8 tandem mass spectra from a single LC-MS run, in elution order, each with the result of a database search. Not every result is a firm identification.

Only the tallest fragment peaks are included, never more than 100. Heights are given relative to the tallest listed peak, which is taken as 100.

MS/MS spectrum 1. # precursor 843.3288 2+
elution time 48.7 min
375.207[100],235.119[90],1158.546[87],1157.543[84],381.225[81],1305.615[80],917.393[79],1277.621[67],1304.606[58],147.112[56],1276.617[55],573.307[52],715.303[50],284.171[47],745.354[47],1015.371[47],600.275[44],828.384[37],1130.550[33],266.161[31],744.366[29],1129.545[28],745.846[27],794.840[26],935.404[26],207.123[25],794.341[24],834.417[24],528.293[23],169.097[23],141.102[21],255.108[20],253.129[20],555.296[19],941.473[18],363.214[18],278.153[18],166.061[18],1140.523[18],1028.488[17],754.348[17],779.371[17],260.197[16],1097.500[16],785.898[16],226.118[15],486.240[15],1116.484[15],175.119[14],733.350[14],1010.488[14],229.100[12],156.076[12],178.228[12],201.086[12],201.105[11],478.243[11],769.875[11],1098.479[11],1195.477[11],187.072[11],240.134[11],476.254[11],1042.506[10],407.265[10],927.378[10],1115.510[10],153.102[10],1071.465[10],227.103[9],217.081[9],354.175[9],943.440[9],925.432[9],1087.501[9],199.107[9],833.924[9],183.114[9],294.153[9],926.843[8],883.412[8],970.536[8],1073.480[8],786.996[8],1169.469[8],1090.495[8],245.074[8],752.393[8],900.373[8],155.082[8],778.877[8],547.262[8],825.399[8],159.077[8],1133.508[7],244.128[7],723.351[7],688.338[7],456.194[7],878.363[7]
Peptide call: SFSRS(+79.97)WS(+79.97)DPTPMK
Chance of being right: 55%
Runners-up: S(+79.97)FSRSWS(+79.97)DPTPMK (prob. 35%)
These differ only in where the modification sits.
Protein's organism: Mus musculus
Neutral mass: 1684.643 Da
Annotated peaks (first sequence): 147.112 = y1, 278.153 = y2, 375.207 = y3, 476.254 = y4, 573.307 = y5, 688.338 = y6, 478.243 = b4, 555.296 = y5-H2O, 943.440 = y8-H3PO4, 547.262 = b5-H3PO4, 733.350 = b6-H3PO4, 1015.371 = b8-H3PO4, 794.341 = precursor-H3PO4^2, 794.840 = precursor-H3PO4^2 isotope

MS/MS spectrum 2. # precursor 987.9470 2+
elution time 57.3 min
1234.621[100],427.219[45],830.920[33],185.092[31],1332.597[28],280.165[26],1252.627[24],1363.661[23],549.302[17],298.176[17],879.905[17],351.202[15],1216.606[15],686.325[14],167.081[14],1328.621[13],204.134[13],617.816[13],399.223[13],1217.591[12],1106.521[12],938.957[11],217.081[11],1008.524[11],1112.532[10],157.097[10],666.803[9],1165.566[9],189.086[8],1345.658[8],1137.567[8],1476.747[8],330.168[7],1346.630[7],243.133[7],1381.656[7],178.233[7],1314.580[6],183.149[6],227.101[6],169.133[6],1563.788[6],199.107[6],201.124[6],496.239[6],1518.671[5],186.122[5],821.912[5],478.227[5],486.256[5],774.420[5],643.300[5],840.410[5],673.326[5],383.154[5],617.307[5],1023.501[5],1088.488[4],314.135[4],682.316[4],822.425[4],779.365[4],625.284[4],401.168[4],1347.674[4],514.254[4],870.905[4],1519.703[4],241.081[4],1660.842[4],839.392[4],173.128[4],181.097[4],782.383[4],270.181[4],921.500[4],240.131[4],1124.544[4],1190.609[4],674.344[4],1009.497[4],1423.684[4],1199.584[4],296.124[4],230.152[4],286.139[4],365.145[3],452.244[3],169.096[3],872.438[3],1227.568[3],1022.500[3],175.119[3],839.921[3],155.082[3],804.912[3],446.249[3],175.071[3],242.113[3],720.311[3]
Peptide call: SEPSLEPESFRS(+79.97)PTFGK
Chance of being right: 98%
PTMs: phosphorylation on S12
Precursor mass error: +1.1 ppm
Protein's organism: Mus musculus
Neutral mass: 1973.879 Da
Order not shown by the fragments: S1-E2, P7-S12, G16-K17
Annotated peaks: 204.134 = y2, 351.202 = y3, 452.244 = y4, 549.302 = y5, 1332.597 = y11, 666.803 = y11^2, 879.905 = y15^2, 217.081 = b2, 314.135 = b3, 401.168 = b4, 514.254 = b5, 643.300 = b6, 186.122 = y2-H2O, 774.420 = y7-H3PO4, 921.500 = y8-H3PO4, 1008.524 = y9-H3PO4, 1088.488 = y9-H2O, 1137.567 = y10-H3PO4, 1234.621 = y11-H3PO4, 1314.580 = y11-H2O, 617.816 = y11-H3PO4^2, 1363.661 = y12-H3PO4, 1476.747 = y13-H3PO4, 1563.788 = y14-H3PO4, 782.383 = y14-H3PO4^2, 1660.842 = y15-H3PO4, 830.920 = y15-H3PO4^2, 870.905 = y15-H2O^2, 296.124 = b3-H2O, 383.154 = b4-H2O, 496.239 = b5-H2O, 625.284 = b6-H2O, 1328.621 = b12-H3PO4, 189.086 = a2, 286.139 = a3, 486.256 = a5, 938.957 = precursor-H3PO4^2, 157.097 = internal-PS-CO, 167.081 = internal-PS-H2O, 173.128 = internal-SL-CO, 181.097 = internal-PT-H2O, 185.092 = internal-PS, 199.107 = internal-PT, 201.124 = internal-SL, 227.101 = internal-EP, 243.133 = internal-LE, 280.165 = internal-PSL-H2O, 298.176 = internal-PSL, 330.168 = internal-SLE, 427.219 = internal-EPSL, 617.307 = internal-PESFR

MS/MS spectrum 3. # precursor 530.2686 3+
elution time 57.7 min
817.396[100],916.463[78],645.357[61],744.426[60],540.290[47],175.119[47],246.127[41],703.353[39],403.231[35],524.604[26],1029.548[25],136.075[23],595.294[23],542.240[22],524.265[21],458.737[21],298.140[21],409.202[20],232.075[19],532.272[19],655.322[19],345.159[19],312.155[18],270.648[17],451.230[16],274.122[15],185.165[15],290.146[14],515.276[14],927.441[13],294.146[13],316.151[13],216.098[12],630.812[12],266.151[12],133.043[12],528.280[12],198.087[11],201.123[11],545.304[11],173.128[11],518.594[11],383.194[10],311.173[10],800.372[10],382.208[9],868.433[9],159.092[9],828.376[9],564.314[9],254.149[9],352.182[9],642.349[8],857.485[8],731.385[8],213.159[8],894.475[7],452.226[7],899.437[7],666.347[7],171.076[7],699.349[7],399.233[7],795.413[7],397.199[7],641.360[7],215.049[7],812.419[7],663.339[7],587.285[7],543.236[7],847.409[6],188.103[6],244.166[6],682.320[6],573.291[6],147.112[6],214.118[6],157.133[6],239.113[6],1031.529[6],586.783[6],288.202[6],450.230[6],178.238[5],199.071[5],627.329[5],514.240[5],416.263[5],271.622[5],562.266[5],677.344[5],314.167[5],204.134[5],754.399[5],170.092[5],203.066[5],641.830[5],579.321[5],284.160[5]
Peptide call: QSLAC(+57.02)IVNYHLDR
Chance of being right: 99%
PTMs: carbamidomethylation on C5
Precursor mass error: +0.8 ppm
Protein's organism: Mus musculus
Neutral mass: 1587.784 Da
Order not shown by the fragments: Q1-S2
Annotated peaks: 175.119 = y1, 290.146 = y2, 403.231 = y3, 540.290 = y4, 270.648 = y4^2, 703.353 = y5, 352.182 = y5^2, 817.396 = y6, 409.202 = y6^2, 916.463 = y7, 458.737 = y7^2, 1029.548 = y8, 515.276 = y8^2, 595.294 = y9^2, 630.812 = y10^2, 216.098 = b2, 800.372 = y6-NH3, 899.437 = y7-NH3, 586.783 = y9-NH3^2, 198.087 = b2-H2O, 199.071 = b2-NH3, 311.173 = b3-H2O, 312.155 = b3-NH3, 382.208 = b4-H2O, 383.194 = b4-NH3, 542.240 = b5-H2O, 655.322 = b6-H2O, 754.399 = b7-H2O, 868.433 = b8-H2O, 188.103 = a2, 524.265 = precursor-H2O^3, 173.128 = internal-SL-CO, 185.165 = internal-IV-CO, 201.123 = internal-SL, 213.159 = internal-IV, 214.118 = internal-VN, 232.075 = internal-AC(+57.02), 246.127 = internal-C(+57.02)I-CO, 274.122 = internal-C(+57.02)I, 345.159 = internal-LAC(+57.02), 514.240 = internal-VNYH, 133.043 = imm(C(cam)), 136.075 = imm(Y), 524.604 = precursor-H2O^3 isotope, 587.285 = y9-NH3^2 isotope

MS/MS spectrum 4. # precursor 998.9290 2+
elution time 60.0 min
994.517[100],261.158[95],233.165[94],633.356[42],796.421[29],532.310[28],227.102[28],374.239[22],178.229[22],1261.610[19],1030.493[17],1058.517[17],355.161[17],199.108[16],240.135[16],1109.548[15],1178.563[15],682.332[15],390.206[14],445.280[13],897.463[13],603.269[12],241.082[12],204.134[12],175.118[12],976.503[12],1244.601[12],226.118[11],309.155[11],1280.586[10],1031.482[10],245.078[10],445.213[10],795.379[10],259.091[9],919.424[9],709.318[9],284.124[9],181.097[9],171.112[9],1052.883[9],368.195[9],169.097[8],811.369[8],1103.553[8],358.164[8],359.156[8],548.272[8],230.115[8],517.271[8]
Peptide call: FLEDDTS(+79.97)DPTYTSALGGK
Chance of being right: 90%
Runners-up: FLEDDT(+79.97)SDPTYTSALGGK (prob. 10%)
These differ only in where the modification sits.
PTMs: phosphorylation on S7
Precursor mass error: +4.2 ppm
Protein's organism: Mus musculus
Neutral mass: 1995.843 Da
Order not shown by the fragments: F1-L2, D4-S7, L15-G16, G17-K18
Annotated peaks (first sequence): 204.134 = y2, 374.239 = y4, 445.280 = y5, 532.310 = y6, 633.356 = y7, 796.421 = y8, 897.463 = y9, 994.517 = y10, 1109.548 = y11, 261.158 = b2, 390.206 = b3, 976.503 = y10-H2O, 1178.563 = y12-H3PO4, 233.165 = a2, 171.112 = internal-LG, 181.097 = internal-PT-H2O, 199.108 = internal-PT, 245.078 = internal-ED, 358.164 = internal-LED

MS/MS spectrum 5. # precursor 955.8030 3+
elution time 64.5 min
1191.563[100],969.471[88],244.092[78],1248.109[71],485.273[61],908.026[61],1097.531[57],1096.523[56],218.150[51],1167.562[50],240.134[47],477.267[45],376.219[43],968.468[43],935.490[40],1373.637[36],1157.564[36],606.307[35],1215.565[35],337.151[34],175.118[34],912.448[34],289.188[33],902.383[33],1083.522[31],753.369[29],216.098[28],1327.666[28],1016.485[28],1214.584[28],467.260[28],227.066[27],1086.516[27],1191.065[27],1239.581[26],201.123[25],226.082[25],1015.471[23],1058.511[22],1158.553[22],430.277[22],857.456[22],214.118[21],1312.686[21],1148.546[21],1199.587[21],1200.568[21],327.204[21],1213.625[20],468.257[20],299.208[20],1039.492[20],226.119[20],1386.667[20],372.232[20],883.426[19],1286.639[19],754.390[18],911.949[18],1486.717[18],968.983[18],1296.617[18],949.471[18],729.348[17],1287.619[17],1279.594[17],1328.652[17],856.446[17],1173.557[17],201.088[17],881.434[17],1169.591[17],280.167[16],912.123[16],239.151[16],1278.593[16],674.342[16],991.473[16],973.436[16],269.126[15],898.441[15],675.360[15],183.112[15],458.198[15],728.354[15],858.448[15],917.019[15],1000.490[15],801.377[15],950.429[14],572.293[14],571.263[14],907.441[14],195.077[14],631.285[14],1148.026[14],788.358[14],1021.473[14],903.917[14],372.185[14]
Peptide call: DQKLSELDDRADALQAGASQFETSAAK
Chance of being right: 99%
PTMs: none
Precursor mass error: +2.9 ppm
Neutral mass: 2864.387 Da
Order not shown by the fragments: D1-Q2, E6-D8, D9-R10, A11-D12, L14-Q15, A26-K27
Annotated peaks: 218.150 = y2, 289.188 = y3, 376.219 = y4, 477.267 = y5, 606.307 = y6, 753.369 = y7, 881.434 = y8, 968.468 = y9, 1039.492 = y10, 1096.523 = y11, 1167.562 = y12, 968.983 = y19^2, 1191.065 = y23^2, 244.092 = b2, 372.185 = b3, 485.273 = b4, 572.293 = b5, 1200.568 = b10, 1386.667 = b12, 729.348 = b13^2, 949.471 = b18^2, 201.123 = y2-NH3, 1278.593 = y13-NH3, 226.082 = b2-H2O, 227.066 = b2-NH3, 467.260 = b4-H2O, 912.448 = b8-NH3, 216.098 = a2, 458.198 = internal-DDRA, 1097.531 = y11 isotope, 1279.594 = y13-NH3 isotope

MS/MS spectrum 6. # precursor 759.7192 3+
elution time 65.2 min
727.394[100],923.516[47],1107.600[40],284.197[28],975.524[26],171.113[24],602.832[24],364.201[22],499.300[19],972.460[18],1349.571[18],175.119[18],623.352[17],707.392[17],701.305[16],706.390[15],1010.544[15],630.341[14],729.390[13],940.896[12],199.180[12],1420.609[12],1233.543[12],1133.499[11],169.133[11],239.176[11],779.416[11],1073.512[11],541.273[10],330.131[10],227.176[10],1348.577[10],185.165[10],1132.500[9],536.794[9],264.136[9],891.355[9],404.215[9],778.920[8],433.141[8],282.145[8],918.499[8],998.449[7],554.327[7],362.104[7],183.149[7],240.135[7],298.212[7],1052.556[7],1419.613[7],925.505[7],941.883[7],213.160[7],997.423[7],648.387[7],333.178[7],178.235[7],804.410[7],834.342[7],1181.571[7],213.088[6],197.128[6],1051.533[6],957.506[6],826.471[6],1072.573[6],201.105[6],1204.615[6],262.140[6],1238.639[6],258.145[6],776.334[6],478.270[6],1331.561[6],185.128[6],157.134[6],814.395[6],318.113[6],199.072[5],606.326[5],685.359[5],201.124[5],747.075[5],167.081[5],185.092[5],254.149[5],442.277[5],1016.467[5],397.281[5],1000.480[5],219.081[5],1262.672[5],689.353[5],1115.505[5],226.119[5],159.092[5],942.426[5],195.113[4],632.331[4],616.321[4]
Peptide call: KASGPLS(+79.97)PPTGPPSPVPMGPAVR
Chance of being right: 95%
PTMs: phosphorylation on S7
Precursor mass error: -1.3 ppm
Protein's organism: Mus musculus
Neutral mass: 2276.136 Da
Order not shown by the fragments: K1-L6, P8-G11, P20-V22
Annotated peaks: 175.119 = y1, 442.277 = y4, 499.300 = y5, 630.341 = y6, 727.394 = y7, 364.201 = y7^2, 826.471 = y8, 923.516 = y9, 1010.544 = y10, 1107.600 = y11, 602.832 = y12^2, 778.920 = y16^2, 554.327 = b6, 1073.512 = b11, 623.352 = b7-H3PO4, 918.499 = b10-H3PO4, 975.524 = b11-H3PO4, 1072.573 = b12-H3PO4, 536.794 = b12-H3PO4^2, 226.119 = internal-GPA, 264.136 = internal-PPS-H2O, 282.145 = internal-PPS, 478.270 = internal-PPSPV, 779.416 = y16^2 isotope
Probably co-isolated: VAILVDDMADTC(+57.02)GTIC(+57.02)HAADK (3+), giving 171.113 = b2, 262.140 = y2, 284.197 = b3, 333.178 = y3, 397.281 = b4, 404.215 = y4, 541.273 = y5, 701.305 = y6, 814.395 = y7, 972.460 = y9, 1233.543 = y11

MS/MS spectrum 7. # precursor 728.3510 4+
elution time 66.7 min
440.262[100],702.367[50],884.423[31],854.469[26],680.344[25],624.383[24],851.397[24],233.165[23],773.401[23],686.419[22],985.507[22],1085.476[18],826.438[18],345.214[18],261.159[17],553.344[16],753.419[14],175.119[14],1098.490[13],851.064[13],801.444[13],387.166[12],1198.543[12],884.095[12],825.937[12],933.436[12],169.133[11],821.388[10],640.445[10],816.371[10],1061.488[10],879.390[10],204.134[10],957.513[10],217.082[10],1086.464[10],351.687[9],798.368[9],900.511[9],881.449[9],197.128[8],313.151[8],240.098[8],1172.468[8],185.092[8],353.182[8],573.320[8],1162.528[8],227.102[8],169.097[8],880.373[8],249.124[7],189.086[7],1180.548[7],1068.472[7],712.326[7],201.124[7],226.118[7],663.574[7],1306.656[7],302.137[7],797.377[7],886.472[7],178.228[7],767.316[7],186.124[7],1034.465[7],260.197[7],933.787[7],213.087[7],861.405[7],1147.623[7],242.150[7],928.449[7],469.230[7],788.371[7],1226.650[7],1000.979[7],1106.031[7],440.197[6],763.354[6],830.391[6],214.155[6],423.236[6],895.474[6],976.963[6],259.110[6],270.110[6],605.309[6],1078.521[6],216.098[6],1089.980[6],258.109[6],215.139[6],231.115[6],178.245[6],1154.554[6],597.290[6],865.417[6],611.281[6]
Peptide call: SEEETS(+79.97)PLVTHQNPAGPVAIAPELESK
Chance of being right: 65%
Runners-up: SEEET(+79.97)SPLVTHQNPAGPVAIAPELESK (prob. 10%); SEEETSPLVT(+79.97)HQNPAGPVAIAPELESK (prob. 5%); S(+79.97)EEETSPLVTHQNPAGPVAIAPELESK (prob. 5%)
These differ only in where the modification sits.
Protein's organism: Mus musculus
Neutral mass: 2909.375 Da
Annotated peaks (first sequence): 605.309 = y5, 702.367 = y6, 351.687 = y6^2, 773.401 = y7, 886.472 = y8, 957.513 = y9, 217.082 = b2, 879.390 = b16^2, 830.391 = b16-H3PO4^2, 928.449 = b18-H3PO4^2, 189.086 = a2

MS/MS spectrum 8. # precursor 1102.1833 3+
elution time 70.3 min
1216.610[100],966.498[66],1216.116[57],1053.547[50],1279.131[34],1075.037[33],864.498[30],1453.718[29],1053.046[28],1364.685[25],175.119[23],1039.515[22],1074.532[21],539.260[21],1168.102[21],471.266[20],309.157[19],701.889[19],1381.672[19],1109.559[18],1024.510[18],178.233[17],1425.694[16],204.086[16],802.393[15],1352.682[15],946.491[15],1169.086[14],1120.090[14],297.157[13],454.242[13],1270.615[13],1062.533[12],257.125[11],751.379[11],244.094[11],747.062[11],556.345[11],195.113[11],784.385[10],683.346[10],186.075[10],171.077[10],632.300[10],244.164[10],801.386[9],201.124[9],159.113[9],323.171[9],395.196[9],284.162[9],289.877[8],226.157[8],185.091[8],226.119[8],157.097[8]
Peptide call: TSLGSGFGS(+79.97)PSVTDSRPLNPSAYSSSTLPAQR
Chance of being right: 80%
Neutral mass: 3303.528 Da
Annotated peaks: 175.119 = y1, 471.266 = y4, 946.491 = y9, 1109.559 = y10, 1364.685 = y13, 966.498 = y18^2, 1074.532 = y20^2, 1216.116 = y23^2, 454.242 = y4-NH3, 1279.131 = y25-H3PO4^2, 1352.682 = y26-H3PO4^2, 171.077 = b2-H2O, 284.162 = b3-H2O, 632.300 = b7-H2O, 297.157 = internal-PAQ, 1075.037 = y20^2 isotope, 1216.610 = y23^2 isotope

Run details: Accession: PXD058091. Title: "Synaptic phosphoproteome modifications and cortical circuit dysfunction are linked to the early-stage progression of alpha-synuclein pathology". Organism of origin: Mus musculus. The digestion used trypsin. Note that the data were acquired on Orbitrap Fusion Lumos with HCD fragmentation.